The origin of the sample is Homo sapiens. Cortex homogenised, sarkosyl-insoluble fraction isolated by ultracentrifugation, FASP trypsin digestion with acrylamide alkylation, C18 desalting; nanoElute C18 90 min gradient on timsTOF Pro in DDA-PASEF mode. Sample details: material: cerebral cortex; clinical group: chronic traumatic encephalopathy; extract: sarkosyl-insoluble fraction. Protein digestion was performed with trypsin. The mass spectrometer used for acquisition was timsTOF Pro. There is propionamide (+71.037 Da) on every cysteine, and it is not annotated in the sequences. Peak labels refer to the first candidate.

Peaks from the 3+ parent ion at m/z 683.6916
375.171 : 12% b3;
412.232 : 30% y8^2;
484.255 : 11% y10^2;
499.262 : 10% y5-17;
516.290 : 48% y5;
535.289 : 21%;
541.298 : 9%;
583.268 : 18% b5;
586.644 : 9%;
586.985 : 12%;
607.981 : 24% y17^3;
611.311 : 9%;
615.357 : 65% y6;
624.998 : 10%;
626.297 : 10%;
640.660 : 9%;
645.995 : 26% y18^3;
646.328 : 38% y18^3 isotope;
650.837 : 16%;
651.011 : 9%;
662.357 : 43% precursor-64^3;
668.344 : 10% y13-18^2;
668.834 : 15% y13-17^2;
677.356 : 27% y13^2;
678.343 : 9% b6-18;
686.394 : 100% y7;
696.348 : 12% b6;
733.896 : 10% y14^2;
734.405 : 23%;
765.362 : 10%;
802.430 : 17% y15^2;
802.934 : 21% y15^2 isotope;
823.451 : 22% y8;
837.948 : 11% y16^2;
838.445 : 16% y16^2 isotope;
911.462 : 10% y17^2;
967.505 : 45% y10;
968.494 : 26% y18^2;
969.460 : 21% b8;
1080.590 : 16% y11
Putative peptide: INM[Oxidation]AHLCVIGSHAVNGVAR
Certainty: secure, 99%
Modified residues: oxidation on M3
Calculated mass: 2048.0408 Da
Share of listed intensity explained: 83%
Bonds covered: 12 of 18
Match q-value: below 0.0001
Protein: Glycogen phosphorylase, brain form (PYGB, P11216)
Taxon: Homo sapiens